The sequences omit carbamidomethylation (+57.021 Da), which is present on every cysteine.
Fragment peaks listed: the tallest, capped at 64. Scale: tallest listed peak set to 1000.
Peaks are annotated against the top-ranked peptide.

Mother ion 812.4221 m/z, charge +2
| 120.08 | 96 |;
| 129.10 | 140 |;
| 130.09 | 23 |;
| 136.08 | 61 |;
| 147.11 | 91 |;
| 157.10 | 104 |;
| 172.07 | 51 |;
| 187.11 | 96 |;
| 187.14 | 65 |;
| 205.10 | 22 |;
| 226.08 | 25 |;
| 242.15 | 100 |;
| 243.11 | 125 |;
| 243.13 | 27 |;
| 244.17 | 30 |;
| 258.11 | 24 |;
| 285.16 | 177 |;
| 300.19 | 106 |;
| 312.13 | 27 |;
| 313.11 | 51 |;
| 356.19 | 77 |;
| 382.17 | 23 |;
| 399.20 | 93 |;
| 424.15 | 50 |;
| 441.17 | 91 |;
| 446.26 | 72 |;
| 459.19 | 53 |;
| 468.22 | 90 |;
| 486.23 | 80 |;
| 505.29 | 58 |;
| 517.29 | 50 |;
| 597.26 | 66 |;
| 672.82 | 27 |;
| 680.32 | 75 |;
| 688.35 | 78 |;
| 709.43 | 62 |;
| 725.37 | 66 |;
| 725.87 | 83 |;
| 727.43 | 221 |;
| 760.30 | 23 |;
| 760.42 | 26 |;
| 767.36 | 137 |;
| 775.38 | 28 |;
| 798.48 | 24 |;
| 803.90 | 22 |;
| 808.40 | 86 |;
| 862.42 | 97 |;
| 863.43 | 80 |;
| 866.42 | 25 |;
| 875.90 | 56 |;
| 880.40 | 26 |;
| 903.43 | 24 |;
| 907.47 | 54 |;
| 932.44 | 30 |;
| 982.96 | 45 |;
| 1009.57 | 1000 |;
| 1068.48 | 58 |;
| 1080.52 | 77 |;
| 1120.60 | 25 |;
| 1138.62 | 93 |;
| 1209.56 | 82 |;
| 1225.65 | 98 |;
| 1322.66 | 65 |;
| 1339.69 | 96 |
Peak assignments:
- 147.11: y1 +K
- 446.26: y4 +GLE
- 517.29: y5 +A
- 727.43: y7 +PL
- 798.48: y8 +A
- 1009.57: y10 +PN
- 505.29: y10²⁺
- 1138.62: y11 +E
- 1225.65: y12 +S
- 1339.69: y13 +N
- 157.10: b1 +[+43.0058]-L
- 285.16: b2 +Q
- 399.20: b3 +N
- 486.23: b4 +S
- 130.09: y1-NH3
- 709.43: y7-H2O
- 1120.60: y11-H2O
- 1322.66: y13-NH3
- 725.37: y14-H2O²⁺
- 725.87: y14-NH3²⁺
- 382.17: b3-NH3
- 468.22: b4-H2O
- 597.26: b5-H2O
- 129.10: a1
- 242.15: int LAG
- 243.11: int QN
- 243.13: int LE
- 459.19: int QNSE
Rank 1: [+43.0058]-LQNSEPNAPLAGLEK (confidence 99%)
PTMs: carbamylation on the N-terminus | Chemical formula: C69H114N20O25 | Calculated mass: 1622.8264 Da | Mass error: +2.0 ppm | Bond coverage: 10 of 14 | Precursor neutral mass: 1622.830 Da | Order not shown by the fragments: P6-N7, P9-L10, G12-E14

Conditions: Sample source (organism): Homo sapiens. Conditions of this sample: strain: U2OS; treatment: hydroxyurea; time: 24 h; extract: His10-SUMO-2 conjugate purification (denaturing). Proteolysis: trypsin. Fragmentation was carried out by HCD.